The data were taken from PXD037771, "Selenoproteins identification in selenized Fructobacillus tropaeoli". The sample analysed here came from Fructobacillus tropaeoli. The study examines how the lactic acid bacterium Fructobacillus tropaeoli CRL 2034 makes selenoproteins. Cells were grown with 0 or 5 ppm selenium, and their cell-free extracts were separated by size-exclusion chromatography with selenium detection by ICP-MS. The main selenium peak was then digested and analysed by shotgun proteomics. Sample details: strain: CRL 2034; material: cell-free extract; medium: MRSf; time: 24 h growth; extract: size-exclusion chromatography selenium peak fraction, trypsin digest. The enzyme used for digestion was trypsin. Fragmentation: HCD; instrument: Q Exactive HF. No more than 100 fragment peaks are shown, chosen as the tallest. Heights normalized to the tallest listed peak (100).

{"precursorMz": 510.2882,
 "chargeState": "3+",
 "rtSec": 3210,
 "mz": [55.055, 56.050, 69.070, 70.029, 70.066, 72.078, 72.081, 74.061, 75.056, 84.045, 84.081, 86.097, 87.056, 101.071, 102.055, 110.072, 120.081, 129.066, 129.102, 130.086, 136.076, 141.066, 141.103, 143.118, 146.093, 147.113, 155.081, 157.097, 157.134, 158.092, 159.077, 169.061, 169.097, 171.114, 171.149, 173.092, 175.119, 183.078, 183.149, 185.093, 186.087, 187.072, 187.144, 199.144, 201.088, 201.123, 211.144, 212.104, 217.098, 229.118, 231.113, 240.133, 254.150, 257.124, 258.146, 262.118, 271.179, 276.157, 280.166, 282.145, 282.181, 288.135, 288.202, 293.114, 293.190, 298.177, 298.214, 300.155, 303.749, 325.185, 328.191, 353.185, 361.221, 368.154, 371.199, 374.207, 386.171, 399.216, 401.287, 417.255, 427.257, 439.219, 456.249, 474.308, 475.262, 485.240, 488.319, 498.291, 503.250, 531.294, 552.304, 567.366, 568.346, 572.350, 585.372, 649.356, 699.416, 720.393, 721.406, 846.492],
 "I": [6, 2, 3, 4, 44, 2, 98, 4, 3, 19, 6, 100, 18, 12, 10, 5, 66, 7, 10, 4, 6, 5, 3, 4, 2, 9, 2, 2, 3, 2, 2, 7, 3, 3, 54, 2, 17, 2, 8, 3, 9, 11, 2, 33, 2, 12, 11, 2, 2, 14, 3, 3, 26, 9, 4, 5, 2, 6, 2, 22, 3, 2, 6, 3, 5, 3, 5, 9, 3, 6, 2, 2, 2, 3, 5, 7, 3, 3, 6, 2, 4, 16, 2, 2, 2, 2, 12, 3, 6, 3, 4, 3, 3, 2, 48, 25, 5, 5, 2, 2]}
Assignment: VVVEAGQFNPSLLR (secure, 99%)
Formula: C69H113N19O20
Error: +1.2 ppm
Explained intensity: 70%
Backbone bonds with an ion: 11 of 13
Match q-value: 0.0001
From protein: Phenylalanine--tRNA ligase beta subunit (pheT, A0A3F3H4E8)
Protein positions: 350-363
Species: Fructobacillus tropaeoli
Neutral mass: 1527.843 Da
Order not fixed by the main ion series: G6-Q7
Peak labels: 70.066: immonium P; 72.081: immonium V; 84.045: immonium E-H2O; 86.097: immonium L/I; 87.056: immonium N; 101.071: immonium Q; 102.055: immonium E; 120.081: immonium F; 129.066: int AG; 157.097: int PS-CO; 158.092: y(1)-NH3; 171.149: a(2); 173.092: int EA-CO; 175.119: y(1); 183.078: int EA-H2O; 185.093: int PS; 186.087: int GQ; 199.144: b(2); 201.088: int EA; 201.123: int SL; 212.104: int NP; 229.118: int VE; 257.124: int AGQ; 262.118: int FN; 271.179: y(2)-NH3; 280.166: int PSL-H2O; 282.145: int VEA-H2O; 288.202: y(2); 293.190: y(5)²⁺; 298.177: int PSL; 298.214: b(3); 300.155: int VEA; 401.287: y(3); 427.257: b(4); 488.319: y(4); 498.291: b(5); 567.366: y(5)-H2O; 568.346: y(5)-NH3; 585.372: y(5); 699.416: y(6); 846.492: y(7)